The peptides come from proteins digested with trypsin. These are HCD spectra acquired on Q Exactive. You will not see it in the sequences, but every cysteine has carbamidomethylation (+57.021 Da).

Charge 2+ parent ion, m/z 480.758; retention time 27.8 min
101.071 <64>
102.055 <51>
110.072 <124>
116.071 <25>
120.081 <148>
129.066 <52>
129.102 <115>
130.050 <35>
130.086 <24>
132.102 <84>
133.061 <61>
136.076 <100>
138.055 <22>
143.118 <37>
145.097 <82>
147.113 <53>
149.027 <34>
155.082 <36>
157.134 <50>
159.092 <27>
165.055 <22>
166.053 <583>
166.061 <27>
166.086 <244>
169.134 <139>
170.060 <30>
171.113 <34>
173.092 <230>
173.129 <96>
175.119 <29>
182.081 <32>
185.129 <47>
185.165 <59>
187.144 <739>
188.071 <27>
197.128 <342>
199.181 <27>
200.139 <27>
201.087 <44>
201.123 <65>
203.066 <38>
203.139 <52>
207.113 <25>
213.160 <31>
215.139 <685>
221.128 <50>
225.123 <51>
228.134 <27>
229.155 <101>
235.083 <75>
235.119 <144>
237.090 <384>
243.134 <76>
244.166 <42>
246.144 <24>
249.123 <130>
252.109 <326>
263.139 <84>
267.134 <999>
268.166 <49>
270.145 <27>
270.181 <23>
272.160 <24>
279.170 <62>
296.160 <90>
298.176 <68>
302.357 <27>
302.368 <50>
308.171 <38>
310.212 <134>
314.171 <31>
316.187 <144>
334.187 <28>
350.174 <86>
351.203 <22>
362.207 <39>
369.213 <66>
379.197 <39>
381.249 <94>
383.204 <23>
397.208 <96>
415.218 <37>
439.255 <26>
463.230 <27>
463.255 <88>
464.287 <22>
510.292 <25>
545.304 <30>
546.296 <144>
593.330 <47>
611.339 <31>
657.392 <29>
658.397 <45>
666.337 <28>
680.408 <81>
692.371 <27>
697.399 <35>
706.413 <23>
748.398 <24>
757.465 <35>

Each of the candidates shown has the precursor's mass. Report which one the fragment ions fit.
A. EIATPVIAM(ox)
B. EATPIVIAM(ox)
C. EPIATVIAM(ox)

Candidate A. Matched b and y ions per candidate: 8 for A, 5 for B and 4 for C.

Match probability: 99%
Assigned peaks: a1 at 102.055 | y1 at 166.053 | y2-CH4SO at 173.092 | a2 at 215.139 | b2-H2O at 225.123 | y2 at 237.090 | b2 at 243.134 | internal ATP at 270.145 | b3-H2O at 296.160 | internal TPV at 298.176 | internal PVI at 310.212 | b3 at 314.171 | y3 at 350.174 | internal ATPV at 369.213 | internal PVIA at 381.249 | b4-H2O at 397.208 | b4 at 415.218 | y5 at 546.296 | b6-H2O at 593.330 | b6 at 611.339 | b7-H2O at 706.413